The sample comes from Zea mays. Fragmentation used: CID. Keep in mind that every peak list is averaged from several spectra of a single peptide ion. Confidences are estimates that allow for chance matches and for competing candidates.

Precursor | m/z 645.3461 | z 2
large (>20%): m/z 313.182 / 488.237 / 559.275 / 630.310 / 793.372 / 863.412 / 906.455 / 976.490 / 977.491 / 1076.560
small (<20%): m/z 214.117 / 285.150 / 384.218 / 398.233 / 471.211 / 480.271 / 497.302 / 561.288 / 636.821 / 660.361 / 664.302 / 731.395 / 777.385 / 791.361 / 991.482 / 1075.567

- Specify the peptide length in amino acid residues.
  Residues: 12.

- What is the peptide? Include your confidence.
  VNVALYAAPESR (prob. 0.99)

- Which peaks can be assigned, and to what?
  y4	488.237
y5	559.275
y6	630.310
y7	793.372
y8	906.455
y9	977.491
y10	1076.560
b2	214.117
b3	313.182
b4	384.218
b5	497.302
b6	660.361
b7	731.395
y4-NH3	471.211
b5-NH3	480.271
prec-NH3^2	636.821
int NVA	285.150
int NVAL	398.233

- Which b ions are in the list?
  b2, b3, b4, b5, b6 and b7.

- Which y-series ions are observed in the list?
  y4, y5, y6, y7, y8, y9 and y10.

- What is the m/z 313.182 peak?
  The m/z 313.182 peak is b3, meaning the first 3 residues (VNV), charge 1+.